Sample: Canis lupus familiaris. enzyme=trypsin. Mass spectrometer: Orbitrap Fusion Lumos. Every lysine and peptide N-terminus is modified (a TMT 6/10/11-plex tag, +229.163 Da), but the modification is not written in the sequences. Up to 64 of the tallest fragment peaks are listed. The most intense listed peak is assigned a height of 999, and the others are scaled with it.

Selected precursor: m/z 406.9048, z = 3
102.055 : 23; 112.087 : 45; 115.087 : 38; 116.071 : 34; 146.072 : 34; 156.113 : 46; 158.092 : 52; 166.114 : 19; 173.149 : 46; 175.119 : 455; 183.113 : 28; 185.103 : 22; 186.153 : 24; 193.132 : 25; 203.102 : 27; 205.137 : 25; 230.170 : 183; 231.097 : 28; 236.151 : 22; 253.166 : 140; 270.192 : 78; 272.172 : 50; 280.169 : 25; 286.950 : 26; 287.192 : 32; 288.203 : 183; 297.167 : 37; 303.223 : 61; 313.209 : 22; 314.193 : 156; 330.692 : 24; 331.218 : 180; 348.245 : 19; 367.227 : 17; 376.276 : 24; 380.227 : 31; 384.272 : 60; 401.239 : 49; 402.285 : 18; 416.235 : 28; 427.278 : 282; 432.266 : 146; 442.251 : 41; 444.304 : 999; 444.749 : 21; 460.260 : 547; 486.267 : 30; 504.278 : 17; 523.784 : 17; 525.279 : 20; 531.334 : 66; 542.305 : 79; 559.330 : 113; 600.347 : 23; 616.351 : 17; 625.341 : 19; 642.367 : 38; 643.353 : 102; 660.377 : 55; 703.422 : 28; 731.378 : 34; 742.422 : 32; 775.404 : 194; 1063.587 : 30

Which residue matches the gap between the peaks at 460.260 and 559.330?
The separation is 99.070, consistent with valine (V) at residue mass 99.068.

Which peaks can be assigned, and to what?
175.12 -> y1; 166.11 -> y2 2+; 444.30 -> y3; 280.17 -> y4 2+; 330.69 -> y5 2+; 380.23 -> y6 2+; 444.75 -> y7 2+; 331.22 -> b1; 460.26 -> b2; 559.33 -> b3; 660.38 -> b4; 775.40 -> b5; 158.09 -> y1-NH3; 313.21 -> y2-H2O; 314.19 -> y2-NH3; 427.28 -> y3-NH3; 542.31 -> y4-NH3; 643.35 -> y5-NH3; 742.42 -> y6-NH3; 442.25 -> b2-H2O; 642.37 -> b4-H2O; 303.22 -> a1; 432.27 -> a2; 531.33 -> a3; 270.19 -> int LR; 486.27 -> int TDLR; 102.06 -> imm. E; 112.09 -> imm. R-NH3; 230.17 -> intact tag

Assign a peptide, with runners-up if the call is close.
TEVTDLRR, firm

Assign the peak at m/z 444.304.
m/z 444.304 corresponds to y3, i.e. the last 3 residues (LRR), charge 1+.